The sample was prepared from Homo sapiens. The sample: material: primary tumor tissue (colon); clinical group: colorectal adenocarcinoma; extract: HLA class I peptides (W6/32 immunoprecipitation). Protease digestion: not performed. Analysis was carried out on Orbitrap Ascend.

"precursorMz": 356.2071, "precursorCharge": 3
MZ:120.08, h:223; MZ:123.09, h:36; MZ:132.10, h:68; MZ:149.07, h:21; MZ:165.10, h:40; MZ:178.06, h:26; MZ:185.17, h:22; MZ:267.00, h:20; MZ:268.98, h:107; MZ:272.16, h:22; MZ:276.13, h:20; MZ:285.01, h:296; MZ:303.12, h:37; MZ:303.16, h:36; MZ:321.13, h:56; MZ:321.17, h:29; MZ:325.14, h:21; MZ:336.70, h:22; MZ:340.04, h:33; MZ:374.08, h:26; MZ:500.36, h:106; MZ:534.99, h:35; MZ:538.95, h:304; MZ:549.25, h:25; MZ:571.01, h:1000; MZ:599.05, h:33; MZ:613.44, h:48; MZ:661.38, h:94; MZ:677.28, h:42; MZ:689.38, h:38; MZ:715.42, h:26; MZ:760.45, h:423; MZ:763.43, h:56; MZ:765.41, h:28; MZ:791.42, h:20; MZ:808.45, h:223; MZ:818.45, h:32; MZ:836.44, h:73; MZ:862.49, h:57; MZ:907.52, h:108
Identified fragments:
132.10 y1+
689.38 b6+
272.16 b4-H2O++
661.38 a6+
120.08 immonium F
Proposed peptide: REKFGAVFL, 90%
Modified residues: none
Error: +2.2 ppm
Matched intensity: 11%
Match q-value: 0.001
Protein's organism: Homo sapiens